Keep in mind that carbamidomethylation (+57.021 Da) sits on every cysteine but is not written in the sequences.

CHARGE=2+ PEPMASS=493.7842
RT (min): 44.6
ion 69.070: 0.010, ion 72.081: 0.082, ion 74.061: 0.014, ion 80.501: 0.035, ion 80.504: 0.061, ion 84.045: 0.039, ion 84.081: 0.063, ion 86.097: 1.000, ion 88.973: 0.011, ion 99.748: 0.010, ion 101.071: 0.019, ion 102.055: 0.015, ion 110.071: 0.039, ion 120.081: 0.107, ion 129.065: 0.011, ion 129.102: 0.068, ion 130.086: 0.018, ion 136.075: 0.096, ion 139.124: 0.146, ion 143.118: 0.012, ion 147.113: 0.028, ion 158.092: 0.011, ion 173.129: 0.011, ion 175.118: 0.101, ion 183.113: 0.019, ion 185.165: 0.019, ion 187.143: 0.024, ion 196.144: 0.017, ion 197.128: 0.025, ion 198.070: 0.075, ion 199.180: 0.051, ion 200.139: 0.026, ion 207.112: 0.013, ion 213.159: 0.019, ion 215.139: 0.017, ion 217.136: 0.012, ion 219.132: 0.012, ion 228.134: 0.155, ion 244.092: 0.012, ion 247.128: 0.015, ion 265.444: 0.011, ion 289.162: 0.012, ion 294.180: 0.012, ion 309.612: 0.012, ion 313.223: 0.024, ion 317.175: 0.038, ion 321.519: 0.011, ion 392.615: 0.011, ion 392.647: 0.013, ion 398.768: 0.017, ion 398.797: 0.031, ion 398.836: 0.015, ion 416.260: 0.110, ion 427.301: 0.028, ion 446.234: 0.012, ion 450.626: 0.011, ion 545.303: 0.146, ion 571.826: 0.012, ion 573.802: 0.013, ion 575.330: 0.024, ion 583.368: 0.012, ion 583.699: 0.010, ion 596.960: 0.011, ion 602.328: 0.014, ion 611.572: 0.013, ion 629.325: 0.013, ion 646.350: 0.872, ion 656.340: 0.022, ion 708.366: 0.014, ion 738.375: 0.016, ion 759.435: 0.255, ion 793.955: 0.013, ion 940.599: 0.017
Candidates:
  GGLITELQR | 0.99
Molecular formula: C42H75N13O14
Mass error: -1.8 ppm
Cleavages seen: 5 of 8
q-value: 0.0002
Protein: protein O-GlcNAcase (G4LUF3)
Residues: 582-590
Fragment assignments:
86.097,imm L/I
646.350,y5
759.435,y6
228.134,b3
545.303,y4
416.260,y3
175.118,y1
84.045,imm E-H2O
200.139,a3
197.128,int. IT-H2O
187.143,int. IT-CO
101.071,imm Q
215.139,int. IT
102.055,imm E
74.061,imm T
629.325,y5-NH3
158.092,y1-NH3

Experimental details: The sample was obtained from Schistosoma mansoni. Conditions of this sample: material: esophageal fragment of adult worm; time: adult, 45 days after mouse infection. The digesting enzyme was trypsin. The mass spectrometer was Q Exactive HF.